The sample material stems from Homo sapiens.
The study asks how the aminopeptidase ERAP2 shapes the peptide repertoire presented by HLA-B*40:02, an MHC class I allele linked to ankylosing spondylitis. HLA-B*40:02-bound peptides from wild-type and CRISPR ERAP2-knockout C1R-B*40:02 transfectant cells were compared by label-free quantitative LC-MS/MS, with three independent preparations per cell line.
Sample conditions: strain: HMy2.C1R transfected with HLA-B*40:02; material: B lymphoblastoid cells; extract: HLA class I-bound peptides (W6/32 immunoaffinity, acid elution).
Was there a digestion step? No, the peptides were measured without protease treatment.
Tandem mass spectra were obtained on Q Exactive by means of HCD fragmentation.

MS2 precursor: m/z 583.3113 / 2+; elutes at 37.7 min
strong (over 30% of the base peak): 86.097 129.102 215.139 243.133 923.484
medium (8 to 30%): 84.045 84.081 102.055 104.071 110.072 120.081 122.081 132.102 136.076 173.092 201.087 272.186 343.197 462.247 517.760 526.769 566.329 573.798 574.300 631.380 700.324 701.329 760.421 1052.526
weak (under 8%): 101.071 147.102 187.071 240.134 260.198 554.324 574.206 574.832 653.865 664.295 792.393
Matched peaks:
132.102	y1+ +L
260.198	y2+ +K
631.380	y5+ +NKE
760.421	y6+ +E
923.484	y7+ +Y
462.247	y7++
1052.526	y8+ +E
526.769	y8++
243.133	b2+ +IE
517.760	b8++
215.139	a2+
574.300	parent-H2O++
84.045	imm(E-H2O)
84.081	imm(K-NH3)
86.097	imm(L/I)
102.055	imm(E)
136.076	imm(Y)
Peptide: IEYENKEKL
Confidence in the match: 0.99
Also possible: none
PTMs: none; Theoretical neutral mass: 1164.6027 Da; Intensity explained: 62%; Bonds covered: 6 of 8; Organism: Homo sapiens